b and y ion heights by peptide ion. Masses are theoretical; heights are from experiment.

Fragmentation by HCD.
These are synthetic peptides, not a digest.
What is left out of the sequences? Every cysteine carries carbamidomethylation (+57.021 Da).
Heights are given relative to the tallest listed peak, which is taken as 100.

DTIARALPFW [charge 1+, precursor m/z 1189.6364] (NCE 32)
205.097	3	y1
217.082	4	b2
330.166	13	b3
352.166	12	y2
401.203	14	b4
449.218	41	y3
557.304	32	b5
562.302	10	y4
628.341	17	b6
741.425	24	b7
789.441	6	y6
860.478	6	y7
973.562	4	y8
985.547	13	b9
1074.609	100	y9

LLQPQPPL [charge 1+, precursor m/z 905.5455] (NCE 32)
227.175	3	b2
229.155	12	y2
326.207	100	y3
355.234	11	b3
452.287	2	b4
551.319	5	y5
580.345	3	b5
677.398	2	b6

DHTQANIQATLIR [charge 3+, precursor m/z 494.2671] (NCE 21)
175.119	4	y1
251.671	4	y4++
253.093	3	b2
277.122	3	b5++
287.190	4	y5++
288.203	9	y2
334.143	25	b6++
351.219	11	y6++
390.685	47	b7++
401.287	12	y3
407.761	13	y7++
454.715	16	b8++
482.199	10	b4
490.233	14	b9++
502.335	42	y4
540.757	3	b10++
553.237	13	b5
573.372	100	y5
667.279	80	b6
701.430	51	y6
780.363	22	b7
814.515	4	y7
908.422	4	b8
979.459	1	b9

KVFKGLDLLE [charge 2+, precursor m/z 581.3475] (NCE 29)
148.060	68	y1
228.171	13	b2
261.145	70	y2
337.223	1	b6++
374.229	5	y3
375.239	17	b3
394.737	16	b7++
451.279	71	b8++
489.255	2	y4
503.334	16	b4
507.821	58	b9++
560.355	4	b5
659.361	2	y6
673.440	14	b6
787.456	23	y7
788.466	32	b7
901.551	100	b8
934.524	36	y8
1014.635	37	b9
1033.593	19	y9

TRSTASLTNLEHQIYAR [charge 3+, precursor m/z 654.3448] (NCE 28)
175.119	18	y1
246.156	8	y2
258.156	3	b2
394.214	86	y6++
409.219	26	y3
409.722	11	b8++
458.735	15	y7++
466.743	11	b9++
515.277	17	y8++
517.273	6	b5
522.303	43	y4
523.285	24	b10++
572.299	19	y9++
587.807	4	b11++
604.305	21	b6
622.823	14	y10++
650.362	86	y5
656.336	43	b12++
717.389	32	b7
720.365	48	b13++
722.881	3	y12++
758.399	3	y13++
776.908	24	b14++
787.421	100	y6
818.437	20	b8
852.439	14	y15++
858.439	12	b15++
893.958	11	b16++
916.464	60	y7
932.480	58	b9
1029.548	14	y8
1045.564	15	b10
1143.591	13	y9
1174.606	47	b11
1244.638	6	y10

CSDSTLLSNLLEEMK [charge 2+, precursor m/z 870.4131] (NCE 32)
147.113	23	y1
248.070	45	b2
278.153	18	y2
363.097	54	b3
407.196	18	y3
450.129	15	b4
536.238	32	y4
551.177	9	b5
649.323	35	y5
762.407	10	y6
876.450	25	y7
963.482	100	y8
1076.566	88	y9
1189.650	34	y10
1290.697	21	y11
1377.729	9	y12
1492.756	12	y13

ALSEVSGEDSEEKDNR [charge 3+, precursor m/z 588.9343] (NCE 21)
185.128	21	b2
272.160	4	b3
289.162	3	y2
401.203	3	b4
500.271	4	b5
587.304	1	b6
589.750	12	y10++
633.266	36	y11++
682.800	24	y12++
747.321	12	y13++
790.837	100	y14++

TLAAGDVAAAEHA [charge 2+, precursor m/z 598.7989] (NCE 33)
215.139	100	b2
227.114	37	y2
286.176	49	b3
356.156	15	y3
357.213	5	b4
427.194	18	y4
498.231	19	y5
529.262	3	b6
569.268	29	y6
668.336	13	y7
783.363	6	y8
840.385	31	y9
911.422	27	y10
982.459	45	y11

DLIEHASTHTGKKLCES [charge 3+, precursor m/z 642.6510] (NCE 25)
229.118	47	b2
342.202	18	b3
461.737	18	y8++
471.245	6	b4
502.743	18	b9++
530.266	6	y9++
553.267	18	b10++
608.304	29	b5
624.306	24	y11++
659.825	41	y12++
728.354	76	y13++
766.415	6	b14++
792.875	100	y14++
821.419	12	y7
849.417	65	y15++
922.466	12	y8